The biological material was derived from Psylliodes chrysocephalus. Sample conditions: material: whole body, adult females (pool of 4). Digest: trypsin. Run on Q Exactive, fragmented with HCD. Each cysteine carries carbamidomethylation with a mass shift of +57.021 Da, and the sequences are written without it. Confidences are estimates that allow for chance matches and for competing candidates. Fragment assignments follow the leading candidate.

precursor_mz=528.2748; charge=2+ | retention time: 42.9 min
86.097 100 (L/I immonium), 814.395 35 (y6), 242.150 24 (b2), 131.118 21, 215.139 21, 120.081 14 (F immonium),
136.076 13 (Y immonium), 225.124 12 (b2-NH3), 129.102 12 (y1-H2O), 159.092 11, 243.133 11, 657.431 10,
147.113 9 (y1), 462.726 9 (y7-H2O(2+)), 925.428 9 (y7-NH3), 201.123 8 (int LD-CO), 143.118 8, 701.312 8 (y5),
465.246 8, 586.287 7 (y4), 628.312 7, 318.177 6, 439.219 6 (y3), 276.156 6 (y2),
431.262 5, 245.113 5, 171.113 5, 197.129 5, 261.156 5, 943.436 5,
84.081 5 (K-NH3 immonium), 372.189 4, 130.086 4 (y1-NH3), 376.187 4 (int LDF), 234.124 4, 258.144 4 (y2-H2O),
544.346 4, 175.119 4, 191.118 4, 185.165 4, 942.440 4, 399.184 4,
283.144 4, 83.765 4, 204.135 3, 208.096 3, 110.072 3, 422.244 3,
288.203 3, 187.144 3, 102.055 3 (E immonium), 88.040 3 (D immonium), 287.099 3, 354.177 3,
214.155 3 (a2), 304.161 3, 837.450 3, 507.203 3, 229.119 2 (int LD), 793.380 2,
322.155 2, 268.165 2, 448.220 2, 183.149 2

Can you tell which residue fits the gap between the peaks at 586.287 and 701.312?
The residue mass of aspartate (D) is 115.027, which matches the gap of 115.025.

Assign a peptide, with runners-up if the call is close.
- LQLDFYEK (confidence 99%)

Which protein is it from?
Serine protease K12H4.7 (PSYICH_LOCUS9620, A0A9P0GFG2), residues 371 to 378.